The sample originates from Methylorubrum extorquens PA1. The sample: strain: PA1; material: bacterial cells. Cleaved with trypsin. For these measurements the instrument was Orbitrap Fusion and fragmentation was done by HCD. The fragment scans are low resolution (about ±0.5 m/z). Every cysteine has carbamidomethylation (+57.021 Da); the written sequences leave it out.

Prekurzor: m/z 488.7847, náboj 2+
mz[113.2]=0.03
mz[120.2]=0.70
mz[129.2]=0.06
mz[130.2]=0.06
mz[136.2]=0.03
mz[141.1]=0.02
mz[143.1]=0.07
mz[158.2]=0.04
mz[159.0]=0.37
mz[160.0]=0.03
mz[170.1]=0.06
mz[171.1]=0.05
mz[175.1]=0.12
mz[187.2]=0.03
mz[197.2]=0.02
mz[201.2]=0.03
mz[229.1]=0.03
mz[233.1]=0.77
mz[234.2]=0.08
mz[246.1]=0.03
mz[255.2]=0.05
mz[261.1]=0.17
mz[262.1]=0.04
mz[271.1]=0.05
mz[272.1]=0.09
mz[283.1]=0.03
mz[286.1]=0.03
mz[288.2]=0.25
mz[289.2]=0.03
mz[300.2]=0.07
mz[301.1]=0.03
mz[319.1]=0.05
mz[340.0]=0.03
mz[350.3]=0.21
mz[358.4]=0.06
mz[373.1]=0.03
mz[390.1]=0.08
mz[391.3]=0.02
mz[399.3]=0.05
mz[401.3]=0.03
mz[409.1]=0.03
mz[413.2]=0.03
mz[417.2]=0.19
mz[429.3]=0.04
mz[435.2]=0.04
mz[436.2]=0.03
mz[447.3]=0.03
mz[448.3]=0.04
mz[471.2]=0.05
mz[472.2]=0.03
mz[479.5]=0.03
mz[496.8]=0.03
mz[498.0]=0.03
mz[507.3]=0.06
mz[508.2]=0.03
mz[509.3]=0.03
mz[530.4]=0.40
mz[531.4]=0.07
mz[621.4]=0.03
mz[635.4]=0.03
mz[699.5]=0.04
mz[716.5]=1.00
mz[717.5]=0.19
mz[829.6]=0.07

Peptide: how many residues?
Length: 7 residues.

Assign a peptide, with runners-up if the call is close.
FLWLELR [near certain, 99%]

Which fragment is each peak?
* 175.1 = y1
* 288.2 = y2
* 417.2 = y3
* 530.4 = y4
* 716.5 = y5
* 829.6 = y6
* 261.1 = b2
* 447.3 = b3
* 271.1 = y2-NH3
* 399.3 = y3-H2O
* 429.3 = b3-H2O
* 233.1 = a2
* 159.0 = immonium W
* 531.4 = y4 isotope
* 717.5 = y5 isotope